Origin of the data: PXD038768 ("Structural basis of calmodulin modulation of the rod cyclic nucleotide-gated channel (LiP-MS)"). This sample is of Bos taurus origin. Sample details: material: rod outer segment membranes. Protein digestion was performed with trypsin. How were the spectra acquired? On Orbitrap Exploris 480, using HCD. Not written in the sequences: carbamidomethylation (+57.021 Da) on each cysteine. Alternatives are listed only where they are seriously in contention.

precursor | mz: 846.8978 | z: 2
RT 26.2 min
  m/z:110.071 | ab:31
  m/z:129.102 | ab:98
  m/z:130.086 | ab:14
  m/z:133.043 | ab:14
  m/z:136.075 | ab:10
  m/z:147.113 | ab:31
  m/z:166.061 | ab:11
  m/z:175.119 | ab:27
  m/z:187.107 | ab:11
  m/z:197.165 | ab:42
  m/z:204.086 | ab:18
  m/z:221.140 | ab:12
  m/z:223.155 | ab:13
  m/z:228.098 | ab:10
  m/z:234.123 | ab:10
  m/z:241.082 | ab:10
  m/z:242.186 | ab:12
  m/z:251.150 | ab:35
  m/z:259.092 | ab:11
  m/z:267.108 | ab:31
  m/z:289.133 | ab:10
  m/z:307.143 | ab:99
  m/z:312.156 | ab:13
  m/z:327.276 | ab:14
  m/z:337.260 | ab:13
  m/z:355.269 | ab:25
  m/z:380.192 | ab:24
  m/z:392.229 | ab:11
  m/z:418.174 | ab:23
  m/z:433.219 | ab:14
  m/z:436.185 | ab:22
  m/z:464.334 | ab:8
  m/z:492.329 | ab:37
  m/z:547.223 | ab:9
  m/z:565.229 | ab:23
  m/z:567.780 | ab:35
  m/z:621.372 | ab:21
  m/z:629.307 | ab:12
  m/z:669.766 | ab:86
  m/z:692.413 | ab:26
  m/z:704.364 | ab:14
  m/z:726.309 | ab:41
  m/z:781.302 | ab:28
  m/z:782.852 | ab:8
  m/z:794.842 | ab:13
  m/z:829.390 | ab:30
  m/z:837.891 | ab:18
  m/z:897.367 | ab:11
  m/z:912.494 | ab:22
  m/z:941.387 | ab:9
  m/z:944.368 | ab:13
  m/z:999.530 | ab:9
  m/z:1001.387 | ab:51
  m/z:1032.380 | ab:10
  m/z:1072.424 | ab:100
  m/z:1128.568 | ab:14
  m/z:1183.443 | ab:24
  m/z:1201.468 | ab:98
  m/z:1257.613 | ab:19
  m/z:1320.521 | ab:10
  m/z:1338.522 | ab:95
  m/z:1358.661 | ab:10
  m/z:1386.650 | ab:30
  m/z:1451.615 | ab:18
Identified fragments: 110.071 = immonium H; 129.102 = y1-H2O; 130.086 = y1-NH3; 133.043 = immonium C(cam); 136.075 = immonium Y; 147.113 = y1; 223.155 = IH-CO internal; 241.082 = EE-H2O internal; 242.186 = b2; 251.150 = IH internal; 259.092 = EE internal; 267.108 = HE internal; 289.133 = y2-H2O; 307.143 = y2; 327.276 = a3; 337.260 = b3-H2O; 355.269 = b3; 380.192 = IHE internal; 418.174 = y3-H2O; 436.185 = y3; 464.334 = a4; 492.329 = b4; 547.223 = y4-H2O; 565.229 = y4; 621.372 = b5; 629.307 = b11^2; 669.766 = y11^2; 692.413 = b6; 726.309 = y12^2; 781.302 = y6; 782.852 = y13^2; 837.891 = prec-H2O^2; 912.494 = b8; 944.368 = y7; 999.530 = b9; 1001.387 = y8; 1072.424 = y9; 1128.568 = b10; 1201.468 = y10; 1257.613 = b11; 1320.521 = y11-H2O; 1338.522 = y11; 1358.661 = a12; 1386.650 = b12; 1451.615 = y12
Peptide call: KIIHEAGYSEEECK
Reliability: 0.99
Molecular formula: C72H113N19O26S
Monoisotopic mass: 1691.7825 Da
Matched intensity: 81%
Bonds covered: 13 of 13
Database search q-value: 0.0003
From protein: Guanine nucleotide-binding protein G(i) subunit alpha-1 (GNAI1, P63097)
Residues: 54-67
Peptide ends: one end was not made by the enzyme
Order taken from the database: none